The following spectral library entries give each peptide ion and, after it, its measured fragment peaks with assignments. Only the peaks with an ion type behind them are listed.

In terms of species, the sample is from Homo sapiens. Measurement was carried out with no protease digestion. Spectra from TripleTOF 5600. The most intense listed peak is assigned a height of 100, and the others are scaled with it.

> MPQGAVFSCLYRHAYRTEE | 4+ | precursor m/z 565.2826
104.055 33 Imm-M
110.071 33 Imm-H
120.080 100 Imm-F
136.075 18 Imm-Y
257.126 33 internal QGA
349.160 14 y(5)(2+)
354.180 42 internal PQGA
453.247 31 internal PQGAV
485.222 29 b(5)
556.286 24 a(6)
584.288 45 b(6)
669.344 17 y(10)(2+)
697.306 17 y(5)
709.684 15 y(18)(3+)
768.350 33 y(6)
905.421 42 y(7)
951.476 17 y(16)(2+)
1337.654 17 y(10)
1440.665 45 y(11)
1527.699 32 y(12)
1674.780 29 y(13)
1773.861 16 y(14)
Assignment confidence: 0.99

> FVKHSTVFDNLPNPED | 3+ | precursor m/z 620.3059
120.080 12 Imm-F
134.042 5 y(1)
184.104 4 internal PN-CO
199.106 18 internal PE-CO
212.100 26 internal PN
219.146 11 a(2)
227.100 29 internal PE
230.074 4 internal DN
245.074 12 y(2)-H2O
247.140 5 b(2)
263.087 9 y(2)
342.129 21 y(3)-H2O
360.138 56 y(3)
377.144 6 internal FDN
438.198 3 internal PNPE
494.301 3 b(4)-H2O
571.240 8 y(5)
635.836 3 b(11)-H2O(2+)
644.842 22 b(11)(2+)
700.369 6 b(6)
799.435 10 b(7)
946.512 5 b(8)
1061.538 3 b(9)
1158.590 4 b(10)-NH3
1175.579 23 b(10)
1270.659 4 b(11)-H2O
1271.642 12 b(11)-NH3
1288.662 17 b(11)
1385.673 6 b(12)
1481.725 3 b(13)-H2O
1482.731 5 b(13)-NH3
1499.710 100 b(13)
1725.868 8 b(15)
Assignment confidence: 0.99